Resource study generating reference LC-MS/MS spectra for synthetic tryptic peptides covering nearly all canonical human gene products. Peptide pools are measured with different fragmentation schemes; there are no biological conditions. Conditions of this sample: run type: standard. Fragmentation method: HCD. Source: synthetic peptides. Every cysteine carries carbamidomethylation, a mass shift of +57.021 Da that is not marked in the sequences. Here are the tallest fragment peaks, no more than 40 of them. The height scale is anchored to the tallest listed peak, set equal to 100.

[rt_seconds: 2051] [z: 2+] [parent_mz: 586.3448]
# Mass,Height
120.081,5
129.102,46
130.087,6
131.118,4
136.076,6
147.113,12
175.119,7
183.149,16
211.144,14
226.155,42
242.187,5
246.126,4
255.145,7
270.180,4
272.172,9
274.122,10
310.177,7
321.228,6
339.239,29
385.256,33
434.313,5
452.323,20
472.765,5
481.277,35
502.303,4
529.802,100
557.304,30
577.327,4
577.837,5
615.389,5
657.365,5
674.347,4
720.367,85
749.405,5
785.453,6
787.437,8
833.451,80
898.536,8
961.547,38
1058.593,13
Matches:
1. LPKLYGDIPR (prob. 99%)
Modifications: none
Chemical formula: C55H90N14O14
Explained intensity: 83%
Bond coverage: 8 of 9
Observed mass: 1170.675 Da
Fragment ions: y(1) +R = 175.12 | y(2) +P = 272.17 | y(3) +I = 385.26 | y(5) +GD = 557.30 | y(6) +Y = 720.37 | y(7) +L = 833.45 | y(8) +K = 961.55 | y(8)^2 = 481.28 | y(9) +P = 1058.59 | y(9)^2 = 529.80 | b(2) +LP = 211.14 | b(3) +K = 339.24 | b(4) +L = 452.32 | b(5) +Y = 615.39 | b(7) +GD = 787.44 | y(2)-NH3 = 255.15 | y(8)-NH3^2 = 472.77 | b(3)-H2O = 321.23 | b(4)-H2O = 434.31 | a(2) = 183.15 | precursor-NH3^2 = 577.84 | internal PK = 226.16 | internal KL = 242.19 | internal PKLY = 502.30 | internal PKLYGD = 674.35 | imm. Y = 136.08